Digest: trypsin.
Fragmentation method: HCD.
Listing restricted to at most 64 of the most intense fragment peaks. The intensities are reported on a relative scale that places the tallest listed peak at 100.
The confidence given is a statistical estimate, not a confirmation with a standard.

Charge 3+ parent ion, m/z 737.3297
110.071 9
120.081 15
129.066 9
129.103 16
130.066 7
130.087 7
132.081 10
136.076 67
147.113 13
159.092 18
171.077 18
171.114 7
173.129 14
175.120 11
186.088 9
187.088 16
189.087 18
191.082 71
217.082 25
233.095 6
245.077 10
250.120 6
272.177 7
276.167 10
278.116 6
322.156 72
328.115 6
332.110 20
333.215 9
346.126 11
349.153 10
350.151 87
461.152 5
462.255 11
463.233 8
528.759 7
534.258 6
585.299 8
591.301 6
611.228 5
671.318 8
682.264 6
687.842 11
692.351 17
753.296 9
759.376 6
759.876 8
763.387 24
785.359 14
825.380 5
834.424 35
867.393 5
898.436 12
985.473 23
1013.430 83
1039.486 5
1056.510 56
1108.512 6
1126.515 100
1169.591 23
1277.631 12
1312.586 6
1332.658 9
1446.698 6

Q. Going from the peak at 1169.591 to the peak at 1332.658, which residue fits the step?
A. Gap of 163.067 observed, consistent with residue mass 163.063 for tyrosine (Y).

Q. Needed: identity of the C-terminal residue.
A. Arginine, i.e. R.

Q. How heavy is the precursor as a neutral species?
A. The expression (m/z − 1.00728) × 3 evaluates to 2208.967 Da.

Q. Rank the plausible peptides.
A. {"TDDETMANYIASLNHEETR": 0.99}

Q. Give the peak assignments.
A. 175.12 y1+; 276.17 y2+; 534.26 y4+; 671.32 y5+; 785.36 y6+; 898.44 y7+; 985.47 y8+; 1056.51 y9+; 528.76 y9++; 1169.59 y10+; 585.30 y10++; 1332.66 y11+; 1446.70 y12+; 759.38 y13++; 217.08 b2+; 332.11 b3+; 461.15 b4+; 1039.49 y9-NH3+; 189.09 a2+; 328.12 int(DET-H2O); 346.13 int(DET); 349.15 int(ANY); 110.07 immonium H; 136.08 immonium Y; 759.88 y13++ M+1

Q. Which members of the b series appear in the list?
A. b2, b3 and b4.

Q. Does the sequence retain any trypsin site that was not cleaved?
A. No site was missed.